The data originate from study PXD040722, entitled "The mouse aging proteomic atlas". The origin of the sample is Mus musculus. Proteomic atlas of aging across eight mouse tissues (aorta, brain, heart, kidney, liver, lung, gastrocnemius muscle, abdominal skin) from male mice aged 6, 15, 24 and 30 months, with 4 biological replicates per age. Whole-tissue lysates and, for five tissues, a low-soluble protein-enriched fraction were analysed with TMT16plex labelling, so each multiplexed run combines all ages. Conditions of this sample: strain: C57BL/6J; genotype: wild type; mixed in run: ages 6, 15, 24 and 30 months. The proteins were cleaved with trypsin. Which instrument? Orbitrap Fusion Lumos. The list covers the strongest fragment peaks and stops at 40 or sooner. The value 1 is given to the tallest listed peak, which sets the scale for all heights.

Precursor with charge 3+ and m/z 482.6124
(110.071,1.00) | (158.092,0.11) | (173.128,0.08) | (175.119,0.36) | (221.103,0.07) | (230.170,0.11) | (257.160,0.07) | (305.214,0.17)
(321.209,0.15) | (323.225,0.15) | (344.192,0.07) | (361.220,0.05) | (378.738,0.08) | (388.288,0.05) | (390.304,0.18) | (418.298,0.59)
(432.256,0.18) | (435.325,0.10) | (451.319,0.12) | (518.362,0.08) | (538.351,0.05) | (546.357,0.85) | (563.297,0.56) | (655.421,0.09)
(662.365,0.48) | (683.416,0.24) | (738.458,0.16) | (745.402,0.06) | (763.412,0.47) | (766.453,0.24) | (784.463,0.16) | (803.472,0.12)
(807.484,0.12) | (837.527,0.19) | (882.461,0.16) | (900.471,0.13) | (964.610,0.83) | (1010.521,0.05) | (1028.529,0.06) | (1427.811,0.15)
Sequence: [TMTpro]-IQHTVMASVR [99%]
Modifications: a TMTpro tag on the N-terminus
Elemental formula: C56[13C]7H109N17[15N]2O17S
Matched intensity: 72%
Bonds covered: 8 of 9
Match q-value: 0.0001
Taxon: Mus musculus
Ion assignments: imm(H) = 110.071, y1-NH3 = 158.092, y1 = 175.119, y2-NH3 = 257.160, tag ion = 305.214, y3-NH3 = 344.192, y3 = 361.220, a1 = 390.304, b1 = 418.298, y4 = 432.256, a2 = 518.362, b2 = 546.357, y5 = 563.297, a3 = 655.421, y6 = 662.365, b3 = 683.416, y7-H2O = 745.402, y7 = 763.412, b4-H2O = 766.453, b4 = 784.463, y8-H2O = 882.461, y8 = 900.471, y9-H2O = 1010.521, y9 = 1028.529